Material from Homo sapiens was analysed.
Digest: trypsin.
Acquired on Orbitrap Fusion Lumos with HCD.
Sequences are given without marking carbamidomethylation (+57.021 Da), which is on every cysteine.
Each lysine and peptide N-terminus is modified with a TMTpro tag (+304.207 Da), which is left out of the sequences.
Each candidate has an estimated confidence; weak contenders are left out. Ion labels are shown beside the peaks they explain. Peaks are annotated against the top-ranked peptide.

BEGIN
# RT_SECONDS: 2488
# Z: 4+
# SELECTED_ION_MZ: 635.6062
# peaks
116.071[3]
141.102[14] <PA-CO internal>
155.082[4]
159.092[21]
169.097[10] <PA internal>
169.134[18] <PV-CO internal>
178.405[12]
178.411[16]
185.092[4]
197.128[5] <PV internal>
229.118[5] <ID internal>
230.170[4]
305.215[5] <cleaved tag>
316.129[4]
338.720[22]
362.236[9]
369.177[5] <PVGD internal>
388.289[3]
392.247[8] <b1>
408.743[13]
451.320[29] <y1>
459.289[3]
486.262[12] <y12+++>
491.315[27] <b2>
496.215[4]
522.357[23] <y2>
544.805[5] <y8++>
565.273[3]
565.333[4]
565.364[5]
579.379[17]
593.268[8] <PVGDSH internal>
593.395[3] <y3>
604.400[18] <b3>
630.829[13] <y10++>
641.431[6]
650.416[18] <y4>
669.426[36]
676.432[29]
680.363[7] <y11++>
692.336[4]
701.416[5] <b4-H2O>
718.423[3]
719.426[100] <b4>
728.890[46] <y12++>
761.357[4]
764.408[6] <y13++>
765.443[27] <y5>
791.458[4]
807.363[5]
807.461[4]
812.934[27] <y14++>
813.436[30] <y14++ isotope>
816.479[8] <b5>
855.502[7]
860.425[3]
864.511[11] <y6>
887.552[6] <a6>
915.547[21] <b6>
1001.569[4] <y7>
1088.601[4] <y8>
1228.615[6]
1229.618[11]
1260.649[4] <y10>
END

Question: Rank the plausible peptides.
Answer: SVIDPVPAPVGDSHVDGAAK
P(correct): 99%
Likely interfering peptide: GPPLWEEDPGAK, 3+, precursor 635.35. Ions: b2 459.29, y3 579.38, b4 669.43, y4 676.43, y5 791.46, b5 855.50, b8 1228.62